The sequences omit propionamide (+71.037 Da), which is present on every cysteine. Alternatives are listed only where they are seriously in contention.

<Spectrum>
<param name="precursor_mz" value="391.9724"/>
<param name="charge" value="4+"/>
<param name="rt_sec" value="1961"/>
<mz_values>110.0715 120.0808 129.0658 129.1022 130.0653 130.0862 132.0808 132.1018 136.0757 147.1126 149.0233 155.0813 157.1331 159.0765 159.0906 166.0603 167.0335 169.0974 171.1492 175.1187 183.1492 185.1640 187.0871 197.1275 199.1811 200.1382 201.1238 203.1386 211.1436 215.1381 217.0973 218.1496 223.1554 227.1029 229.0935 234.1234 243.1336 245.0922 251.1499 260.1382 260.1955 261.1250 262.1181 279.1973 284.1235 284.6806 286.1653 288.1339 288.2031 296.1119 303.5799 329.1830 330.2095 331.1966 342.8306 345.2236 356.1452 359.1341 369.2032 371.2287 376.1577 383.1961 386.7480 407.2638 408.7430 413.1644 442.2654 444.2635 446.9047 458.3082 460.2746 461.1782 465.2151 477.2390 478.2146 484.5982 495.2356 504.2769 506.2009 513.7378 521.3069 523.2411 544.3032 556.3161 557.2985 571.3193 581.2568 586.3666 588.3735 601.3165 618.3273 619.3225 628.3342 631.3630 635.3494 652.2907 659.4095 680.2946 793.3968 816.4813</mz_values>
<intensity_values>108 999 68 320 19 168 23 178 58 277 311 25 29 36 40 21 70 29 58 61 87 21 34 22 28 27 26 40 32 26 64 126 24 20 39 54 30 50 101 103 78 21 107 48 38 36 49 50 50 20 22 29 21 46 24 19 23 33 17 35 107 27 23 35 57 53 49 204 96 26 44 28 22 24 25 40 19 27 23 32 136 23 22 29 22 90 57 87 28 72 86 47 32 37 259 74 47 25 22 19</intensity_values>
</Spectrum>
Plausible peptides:
#1 ILHNGEELAKLEAK (0.99)
Elemental formula: C69H117N19O22; Matched intensity: 23%; Cleavages seen: 10 of 13; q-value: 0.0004; From protein: Actin filament-associated protein 1-like 2 (AFAP1L2, Q17R10); Neutral mass: 1563.860 Da
Assignments:
| m/z | ion |
|---|---|
| 110.0715 | imm(H) |
| 129.1022 | y1-H2O |
| 130.0862 | y1-NH3 |
| 147.1126 | y1 |
| 199.1811 | a2 |
| 200.1382 | y2-H2O |
| 201.1238 | y2-NH3 |
| 218.1496 | y2 |
| 329.1830 | y3-H2O |
| 330.2095 | y6++ |
| 369.2032 | b10+++ |
| 386.7480 | y7++ |
| 442.2654 | y4-H2O |
| 446.9047 | y12+++ |
| 460.2746 | y4 |
| 484.5982 | y13+++ |
| 544.3032 | y10++ |
| 588.3735 | y5 |
| 601.3165 | y11++ |
| 659.4095 | y6 |
| 793.3968 | b7 |

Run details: Sample organism: Bos taurus. Recorded for this sample: strain: German Holstein; material: kidney cortex and medulla; medium: total mixed ration, 15% crude protein. Protein digestion was performed with trypsin. Instrument | Q Exactive HF.